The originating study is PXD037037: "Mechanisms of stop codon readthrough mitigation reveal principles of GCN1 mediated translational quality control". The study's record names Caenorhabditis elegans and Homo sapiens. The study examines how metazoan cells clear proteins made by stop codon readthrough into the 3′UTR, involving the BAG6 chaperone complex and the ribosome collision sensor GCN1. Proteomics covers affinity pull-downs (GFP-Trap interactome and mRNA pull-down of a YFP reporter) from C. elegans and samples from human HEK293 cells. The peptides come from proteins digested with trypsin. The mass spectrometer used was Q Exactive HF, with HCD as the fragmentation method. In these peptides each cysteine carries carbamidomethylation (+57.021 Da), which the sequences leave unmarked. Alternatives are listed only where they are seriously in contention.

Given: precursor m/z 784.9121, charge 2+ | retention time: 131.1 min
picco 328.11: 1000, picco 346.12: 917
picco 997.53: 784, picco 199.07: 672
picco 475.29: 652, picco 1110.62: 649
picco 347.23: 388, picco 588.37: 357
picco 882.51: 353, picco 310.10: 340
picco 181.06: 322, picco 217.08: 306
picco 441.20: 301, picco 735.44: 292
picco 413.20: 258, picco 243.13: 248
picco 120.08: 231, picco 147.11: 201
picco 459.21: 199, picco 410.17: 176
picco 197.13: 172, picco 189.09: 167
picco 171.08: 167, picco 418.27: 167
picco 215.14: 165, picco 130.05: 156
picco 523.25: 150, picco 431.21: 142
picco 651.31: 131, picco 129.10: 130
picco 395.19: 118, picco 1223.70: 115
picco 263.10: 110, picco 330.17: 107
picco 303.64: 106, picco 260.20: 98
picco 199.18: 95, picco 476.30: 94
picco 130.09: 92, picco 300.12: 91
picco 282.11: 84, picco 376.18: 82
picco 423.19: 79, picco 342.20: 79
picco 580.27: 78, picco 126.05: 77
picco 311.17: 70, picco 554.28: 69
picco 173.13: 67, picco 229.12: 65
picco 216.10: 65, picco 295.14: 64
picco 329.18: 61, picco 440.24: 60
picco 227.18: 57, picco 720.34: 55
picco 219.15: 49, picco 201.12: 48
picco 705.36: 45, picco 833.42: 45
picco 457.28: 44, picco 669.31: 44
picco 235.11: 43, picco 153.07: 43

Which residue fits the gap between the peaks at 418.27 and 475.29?
With a residue mass of 57.02, glycine (G) matches the gap of 57.02.

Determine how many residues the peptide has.
14 residues long.

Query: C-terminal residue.
Lysine, i.e. K.

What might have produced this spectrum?
ESEIIDFFLGASLK
Posterior probability: 0.99
Lower-ranked matches: n/a

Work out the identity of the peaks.
120.08 [imm(F)], 129.10 [y1-H2O], 130.09 [y1-NH3], 147.11 [y1], 173.13 [internal SL-CO], 189.09 [a2], 199.07 [b2-H2O], 199.18 [internal II-CO], 201.12 [internal SL], 215.14 [internal EI-CO], 216.10 [internal GAS], 217.08 [b2], 227.18 [internal II], 229.12 [internal ID], 235.11 [internal DF-CO], 243.13 [internal EI], 260.20 [y2], 263.10 [internal DF], 295.14 [internal FF], 328.11 [b3-H2O], 329.18 [internal LGAS], 330.17 [internal SEI], 342.20 [internal IID], 346.12 [b3], 347.23 [y3], 376.18 [internal IDF], 410.17 [internal DFF], 418.27 [y4], 431.21 [a4], 441.20 [b4-H2O], 457.28 [y5-H2O], 459.21 [b4], 475.29 [y5], 523.25 [internal IDFF], 554.28 [b5-H2O], 588.37 [y6], 669.31 [b6-H2O], 735.44 [y7], 882.51 [y8], 997.53 [y9], 1110.62 [y10], 1223.70 [y11]

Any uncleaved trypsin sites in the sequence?
None present.

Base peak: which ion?
m/z: 328.11 | Ion: b3-H2O | Description: the first 3 residues (ESE), charge 1+ after loss of water